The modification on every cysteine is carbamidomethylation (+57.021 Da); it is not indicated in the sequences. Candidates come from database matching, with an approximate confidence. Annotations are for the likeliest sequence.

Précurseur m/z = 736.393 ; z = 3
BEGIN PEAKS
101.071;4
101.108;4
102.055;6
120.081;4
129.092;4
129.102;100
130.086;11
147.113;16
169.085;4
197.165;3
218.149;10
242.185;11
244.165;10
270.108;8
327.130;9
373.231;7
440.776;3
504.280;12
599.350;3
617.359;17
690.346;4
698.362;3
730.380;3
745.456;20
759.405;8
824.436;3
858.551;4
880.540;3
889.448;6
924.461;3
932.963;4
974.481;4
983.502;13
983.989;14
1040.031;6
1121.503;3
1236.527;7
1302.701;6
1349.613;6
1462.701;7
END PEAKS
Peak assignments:
y(1) +K: 147.113
y(2) +A: 218.149
y(5) +SQA: 504.280
y(6) +L: 617.359
y(7) +K: 745.456
y(7)(2+): 373.231
y(8) +I: 858.551
y(12): 1302.701
y(14)(2+) +SQ: 759.405
y(16)(2+) +ME: 889.448
y(17)(2+) +S: 932.963
y(18)(2+) +T: 983.502
y(19)(2+) +L: 1040.031
b(2) +KL: 242.185
b(6): 690.346
b(10): 1121.503
b(11) +D: 1236.527
b(12) +L: 1349.613
b(13) +I: 1462.701
y(1)-H2O: 129.102
y(1)-NH3: 130.086
y(6)-H2O: 599.350
y(17)-NH3(2+): 924.461
y(18)-H2O(2+): 974.481
a(1): 101.108
precursor-H2O(3+): 730.380
imm. Q: 101.071
imm. E: 102.055
Call: KLTSMESQTDDLIKLSQAAK (prob. 0.99)
Mods: none
Formula: C93H163N25O34S
Calculated monoisotopic mass: 2206.1515 Da
Bonds covered: 14 of 19

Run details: The sample material stems from Homo sapiens. The digesting enzyme was trypsin. Fragmentation by HCD.